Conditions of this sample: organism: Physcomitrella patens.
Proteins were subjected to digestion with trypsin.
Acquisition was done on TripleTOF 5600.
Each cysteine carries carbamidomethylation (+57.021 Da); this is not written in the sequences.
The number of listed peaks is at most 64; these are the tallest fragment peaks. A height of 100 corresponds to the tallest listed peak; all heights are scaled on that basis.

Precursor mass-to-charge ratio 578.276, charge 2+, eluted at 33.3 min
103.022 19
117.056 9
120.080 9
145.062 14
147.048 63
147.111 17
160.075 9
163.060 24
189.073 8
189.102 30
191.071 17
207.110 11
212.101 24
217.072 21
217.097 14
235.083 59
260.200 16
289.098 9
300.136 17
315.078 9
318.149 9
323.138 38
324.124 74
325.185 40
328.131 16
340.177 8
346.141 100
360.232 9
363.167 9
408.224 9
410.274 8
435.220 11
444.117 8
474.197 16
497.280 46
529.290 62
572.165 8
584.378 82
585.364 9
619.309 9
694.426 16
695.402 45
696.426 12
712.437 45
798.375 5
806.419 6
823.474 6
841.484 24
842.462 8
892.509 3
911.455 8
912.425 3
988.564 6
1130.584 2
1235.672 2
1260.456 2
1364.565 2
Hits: {"S[Phospho]FEQPNLLK": "very strong"}
Modifications: phosphorylation on S1
Molecular formula: C49H79N12O18P
Intensity explained: 41%
Observed mass: 1154.537 Da
Annotated peaks: 120.080: imm F; 147.111: y1+; 217.097: b2-H3PO4+; 260.200: y2+; 315.078: b2+; 346.141: b3-H3PO4+; 444.117: b3+; 474.197: b4-H3PO4+; 529.290: p-H3PO4++; 572.165: b4+; 584.378: y5+; 695.402: y6-NH3+; 712.437: y6+; 798.375: b7-H3PO4+; 823.474: y7-H2O+; 841.484: y7+; 911.455: b8-H3PO4+; 988.564: y8+